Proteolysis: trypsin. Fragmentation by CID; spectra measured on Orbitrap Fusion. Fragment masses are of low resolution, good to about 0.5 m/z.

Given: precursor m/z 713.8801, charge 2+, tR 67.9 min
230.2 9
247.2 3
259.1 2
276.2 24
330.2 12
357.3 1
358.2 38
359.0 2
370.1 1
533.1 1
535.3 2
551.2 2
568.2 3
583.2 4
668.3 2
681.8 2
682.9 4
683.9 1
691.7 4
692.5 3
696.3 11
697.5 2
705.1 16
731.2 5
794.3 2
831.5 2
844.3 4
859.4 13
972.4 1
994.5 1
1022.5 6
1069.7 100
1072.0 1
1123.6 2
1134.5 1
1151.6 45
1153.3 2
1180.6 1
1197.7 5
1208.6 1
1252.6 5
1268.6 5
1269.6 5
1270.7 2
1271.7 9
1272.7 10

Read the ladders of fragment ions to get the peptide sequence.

Precursor: m/z 713.8801; charge: 2+; neutral mass: 1425.746 Da.

y ions, from the C-terminus, starting at water plus a proton (19.018):
y2 276.2: +257.2 = a mass that would fit A + W, or C(+57.02) + P, or E + Q, or R + T
y4 568.2: +292.0 = a mass that would fit E + Y
y5 731.2: +163.0 = Y
y6 844.3: +113.1 = L/I
y8 1069.7: +225.4 = a mass that would fit P + Q
Interval from the last y ion to the full peptide (MH+): 357.1 = Q with the terminal +229.16

b ions, from the N-terminus, starting at a proton (1.007):
b1 358.2: +357.2 = Q with the terminal +229.16
b3 583.2: +225.0 = a mass that would fit P + Q
b4 696.3: +113.1 = L/I
b5 859.4: +163.1 = Y
b6 1022.5: +163.1 = Y
b7 1151.6: +129.1 = E
b8 1252.6: +101.0 = T
From the last b ion to the whole peptide (MH+, less water): 156.1 = R

So far the sequence reads (tmt)-Q[gap 225.0]LYYETR, with masses in place of the unread parts. L = Leu or Ile.

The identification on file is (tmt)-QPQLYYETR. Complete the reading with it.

The gap of 225.0 is PQ, calculated 225.111.
Whole peptide: calculated 1425.746 Da, measured 1425.746.

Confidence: 0.99
Ion assignments: 1069.7 (y8), 1151.6 (b7), 358.2 (b1), 276.2 (y2), 705.1 (precursor-H2O++), 859.4 (b5), 330.2 (a1), 696.3 (b4), 1022.5 (b6), 1252.6 (b8), 731.2 (y5), 583.2 (b3), 844.3 (y6), 568.2 (y4), 259.1 (y2-NH3), 1123.6 (a7), 551.2 (y4-NH3), 697.5 (b4 isotope), 1134.5 (b7-NH3)